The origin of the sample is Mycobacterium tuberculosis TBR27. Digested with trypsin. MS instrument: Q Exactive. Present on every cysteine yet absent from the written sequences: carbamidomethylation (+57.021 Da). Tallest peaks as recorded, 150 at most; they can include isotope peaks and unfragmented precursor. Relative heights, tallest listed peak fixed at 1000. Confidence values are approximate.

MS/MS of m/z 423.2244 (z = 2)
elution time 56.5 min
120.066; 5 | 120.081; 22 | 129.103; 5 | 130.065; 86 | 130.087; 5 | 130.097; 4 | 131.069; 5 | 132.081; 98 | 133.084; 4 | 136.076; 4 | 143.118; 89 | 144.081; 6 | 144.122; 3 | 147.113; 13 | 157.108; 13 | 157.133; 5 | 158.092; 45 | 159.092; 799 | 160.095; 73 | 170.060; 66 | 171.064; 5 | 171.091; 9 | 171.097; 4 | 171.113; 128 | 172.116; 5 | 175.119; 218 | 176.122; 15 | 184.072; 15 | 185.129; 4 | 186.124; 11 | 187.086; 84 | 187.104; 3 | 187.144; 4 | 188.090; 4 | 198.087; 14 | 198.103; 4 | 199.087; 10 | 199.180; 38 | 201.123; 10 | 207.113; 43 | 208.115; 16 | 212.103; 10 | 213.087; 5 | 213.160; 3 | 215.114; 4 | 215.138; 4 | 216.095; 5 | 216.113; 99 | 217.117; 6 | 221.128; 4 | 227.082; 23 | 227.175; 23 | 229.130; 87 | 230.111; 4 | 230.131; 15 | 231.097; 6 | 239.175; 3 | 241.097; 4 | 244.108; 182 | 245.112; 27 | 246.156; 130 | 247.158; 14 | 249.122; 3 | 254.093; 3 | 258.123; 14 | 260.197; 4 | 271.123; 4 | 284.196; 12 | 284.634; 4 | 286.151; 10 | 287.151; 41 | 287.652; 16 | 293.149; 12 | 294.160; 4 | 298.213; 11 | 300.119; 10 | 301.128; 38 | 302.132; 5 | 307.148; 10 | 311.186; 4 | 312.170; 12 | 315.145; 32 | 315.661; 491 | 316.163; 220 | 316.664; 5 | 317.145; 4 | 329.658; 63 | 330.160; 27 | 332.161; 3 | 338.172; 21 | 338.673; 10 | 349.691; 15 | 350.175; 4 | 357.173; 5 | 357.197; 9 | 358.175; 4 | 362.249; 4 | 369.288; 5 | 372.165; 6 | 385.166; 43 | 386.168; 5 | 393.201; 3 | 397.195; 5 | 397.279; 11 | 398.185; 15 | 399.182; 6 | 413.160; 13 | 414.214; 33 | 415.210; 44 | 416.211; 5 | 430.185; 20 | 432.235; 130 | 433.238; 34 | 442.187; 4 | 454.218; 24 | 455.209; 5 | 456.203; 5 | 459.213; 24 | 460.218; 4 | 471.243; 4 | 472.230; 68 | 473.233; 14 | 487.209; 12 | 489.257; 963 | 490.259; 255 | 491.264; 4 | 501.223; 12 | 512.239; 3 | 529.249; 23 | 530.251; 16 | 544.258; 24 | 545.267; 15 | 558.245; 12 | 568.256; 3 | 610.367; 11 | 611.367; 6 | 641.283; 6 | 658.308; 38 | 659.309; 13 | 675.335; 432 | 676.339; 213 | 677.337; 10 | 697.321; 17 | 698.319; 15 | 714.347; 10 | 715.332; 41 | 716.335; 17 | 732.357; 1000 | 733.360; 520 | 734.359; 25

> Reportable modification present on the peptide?
No reportable modification.

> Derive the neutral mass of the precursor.
844.434 Da, which is the difference m/z − 1.00728 multiplied by 2.

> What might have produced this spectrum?
LGWGWAR [99%]

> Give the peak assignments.
y6	732.357
y4	489.257
W immonium	159.092
y6 isotope	733.360
y5	675.335
y4 isotope	490.259
y1	175.119
y5 isotope	676.339
internal GW	244.108
y2	246.156
y3	432.235
b2	171.113
internal GW-CO	216.113
a2	143.118
y2-NH3	229.130
W immonium isotope	160.095
y4-NH3	472.230
y5-NH3²⁺	329.658
y1-NH3	158.092
y3-NH3	415.210
y6-NH3	715.332
internal GWG	301.128
y5-NH3	658.308
y3 isotope	433.238
b4	414.214
internal GWA	315.145
y5-NH3²⁺ isotope	330.160
internal GW isotope	245.112
y6 2nd isotope	734.359
y5²⁺	338.172
internal WGW	430.185
y6-NH3 isotope	716.335
y1 isotope	176.122
internal WA-CO	230.131
y4-NH3 isotope	473.233
y2 isotope	247.158
internal WA	258.123
y5-NH3 isotope	659.309
y1-H2O	157.108
internal GWGW	487.209
internal WGWA	501.223
y5²⁺ isotope	338.673
y5 2nd isotope	677.337
internal GW-CO isotope	217.117
b2 isotope	172.116
internal GWG isotope	302.132
y3-NH3 isotope	416.211
y4 2nd isotope	491.264
y4-H2O	471.243
a2 isotope	144.122

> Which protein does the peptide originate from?
27-O-demethylrifamycin SV methyltransferase (CAB90_03408, A0A2I7WBC8), residues 308 to 314 (shared; other genes: 4).

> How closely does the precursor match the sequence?
The m/z should be 423.2245 in theory, so the error is -0.2 ppm.

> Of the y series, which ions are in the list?
y1, y2, y3, y4, y5 and y6.